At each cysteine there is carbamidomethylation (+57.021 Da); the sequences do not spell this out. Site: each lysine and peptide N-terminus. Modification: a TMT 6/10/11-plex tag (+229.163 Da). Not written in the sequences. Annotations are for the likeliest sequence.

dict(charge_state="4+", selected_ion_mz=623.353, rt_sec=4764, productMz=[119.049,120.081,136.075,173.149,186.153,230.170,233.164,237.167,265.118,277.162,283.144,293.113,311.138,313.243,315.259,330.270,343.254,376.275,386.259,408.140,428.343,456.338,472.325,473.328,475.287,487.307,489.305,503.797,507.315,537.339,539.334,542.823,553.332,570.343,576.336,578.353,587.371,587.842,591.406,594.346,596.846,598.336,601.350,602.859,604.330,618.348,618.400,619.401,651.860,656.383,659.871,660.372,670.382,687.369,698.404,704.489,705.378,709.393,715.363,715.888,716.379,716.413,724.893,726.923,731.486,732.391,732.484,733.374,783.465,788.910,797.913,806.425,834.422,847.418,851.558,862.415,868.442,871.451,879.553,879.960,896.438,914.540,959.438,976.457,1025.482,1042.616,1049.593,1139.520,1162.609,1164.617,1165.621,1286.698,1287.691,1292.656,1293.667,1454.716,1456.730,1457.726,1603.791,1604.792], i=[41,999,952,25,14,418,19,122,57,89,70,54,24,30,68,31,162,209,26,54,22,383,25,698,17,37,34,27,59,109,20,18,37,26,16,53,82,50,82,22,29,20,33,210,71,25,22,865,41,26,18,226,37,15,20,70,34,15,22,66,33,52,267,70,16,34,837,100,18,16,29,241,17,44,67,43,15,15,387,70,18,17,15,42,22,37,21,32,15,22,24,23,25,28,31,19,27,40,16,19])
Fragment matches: 120.08 is immonium F | 136.08 is immonium Y | 230.17 is intact tag | 237.17 is y2^2+ | 265.12 is internal YE-CO | 283.14 is internal FY-CO | 293.11 is internal YE | 311.14 is internal FY | 315.26 is a1 | 343.25 is b1 | 376.28 is y1 | 408.14 is internal YED | 428.34 is a2 | 456.34 is b2 | 473.33 is y2 | 487.31 is internal KE | 489.31 is internal MK | 537.34 is y5^2+ | 570.34 is y3-NH3 | 587.37 is y3 | 591.41 is a3 | 594.35 is y6-NH3^2+ | 601.35 is internal KEN | 602.86 is y6^2+ | 604.33 is internal DMK | 618.35 is internal MKE | 619.40 is b3 | 651.86 is y7-NH3^2+ | 660.37 is y7^2+ | 698.40 is y4-H2O | 704.49 is a4 | 715.89 is y8-H2O^2+ | 716.38 is y8-NH3^2+ | 716.41 is y4 | 724.89 is y8^2+ | 732.39 is internal MKEN | 732.48 is b4 | 733.37 is internal EDMK | 797.91 is y9-NH3^2+ | 806.43 is y9^2+ | 851.56 is a5 | 871.45 is y10-NH3^2+ | 879.55 is b5 | 879.96 is y10^2+ | 1042.62 is b6
Assignment: ILYLFYEDMKENPK (firm, 99%)
Modifications: only the fixed ones | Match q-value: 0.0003 | Protein match: Sulfotransferase 1 family member D1 (Sult1d1, Q3UZZ6) | Protein positions: 188-201 | Observed mass: 2489.383 Da | Order taken from the database: none

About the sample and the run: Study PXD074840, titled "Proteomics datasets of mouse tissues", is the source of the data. The sample originates from Mus musculus. Experimental condition: strain: C57BL/6N; sex: male and female mixed in TMT set. The protease used was trypsin. Acquired on Orbitrap Exploris 240 with HCD.